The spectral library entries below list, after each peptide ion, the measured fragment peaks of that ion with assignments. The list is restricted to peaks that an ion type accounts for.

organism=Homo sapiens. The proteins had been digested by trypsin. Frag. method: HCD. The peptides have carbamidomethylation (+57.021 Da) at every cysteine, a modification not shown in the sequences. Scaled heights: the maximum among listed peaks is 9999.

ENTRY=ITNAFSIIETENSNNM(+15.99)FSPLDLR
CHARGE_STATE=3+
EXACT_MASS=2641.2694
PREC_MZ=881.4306
186.0873/489 = internal NA
187.1442/1020 = a2
215.1390/1433 = b2
216.0978/523 = internal TN
243.1338/574 = internal IE
244.0931/430 = internal EN
262.0853/480 = internal NM(+15.99)
287.1345/1258 = internal TNA
288.2028/5995 = y2
307.1852/515 = y5^2
311.1707/893 = b3-H2O
326.1714/565 = internal PLD
329.1813/1404 = b3
333.1541/685 = internal NAF
372.2237/629 = a4
400.2188/2329 = b4
403.2292/2491 = y3
434.2032/1191 = internal TNAF
519.2933/569 = a5
547.2886/1306 = b5
613.3669/9999 = y5
616.3057/1028 = b6-H2O
634.3190/816 = b6
700.3996/7529 = y6
729.3954/1543 = b7-H2O
730.3838/1565 = b7-NH3
747.4050/1174 = b7
818.8667/441 = y14-NH3^2
819.3686/527 = y14-NH3^2 13C
827.3727/582 = y14^2
842.4814/522 = b8-H2O
847.4671/5327 = y7
930.5070/426 = y8-CH4SO
939.9280/528 = y16-NH3^2
989.5293/569 = b9
994.5011/1814 = y8
1108.5486/1539 = y9
1222.5896/1107 = y10
1292.5948/413 = y11-NH3
1309.6278/1092 = y11
1406.6320/567 = y12-NH3
1423.6658/956 = y12
1653.7556/467 = y14
1765.7738/394 = y15-NH3
//
Match probability: 99%

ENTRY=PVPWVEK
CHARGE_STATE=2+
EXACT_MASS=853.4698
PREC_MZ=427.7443
129.1030/922 = y1-H2O
130.0871/467 = y1-NH3
147.1136/1056 = y1
159.0926/229 = imm(W)
169.1345/9999 = a2
197.1296/2119 = b2
201.1245/402 = internal VE-CO
229.1194/159 = internal VE
256.1455/1332 = internal PW-CO
258.1431/687 = y2-H2O
276.1566/662 = y2
284.1408/5410 = internal PW
286.1562/208 = internal WV
329.6839/375 = y5^2
375.2258/2751 = y3
383.2098/2954 = internal VPW
415.2005/189 = internal WVE
512.2531/1666 = internal PWVE
561.3057/989 = y4
640.3480/271 = y5-H2O
658.3594/7157 = y5
757.4260/251 = y6
//
Match probability: 99%

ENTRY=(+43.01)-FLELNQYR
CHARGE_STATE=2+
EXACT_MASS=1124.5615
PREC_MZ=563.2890
102.0556/231 = imm(E)
120.0812/4611 = imm(F)
163.0869/5126 = a1
175.1194/925 = y1
191.0818/6225 = b1
215.1396/740 = internal LE-CO
243.1340/1137 = internal LE
304.1657/2229 = b2
338.1826/780 = y2
433.2087/1073 = b3
466.2419/729 = y3
580.2849/4721 = y4
693.3690/7514 = y5
804.4022/597 = y6-H2O
805.3852/385 = y6-NH3
822.4116/9999 = y6
935.4948/4729 = y7
//
Match probability: 99%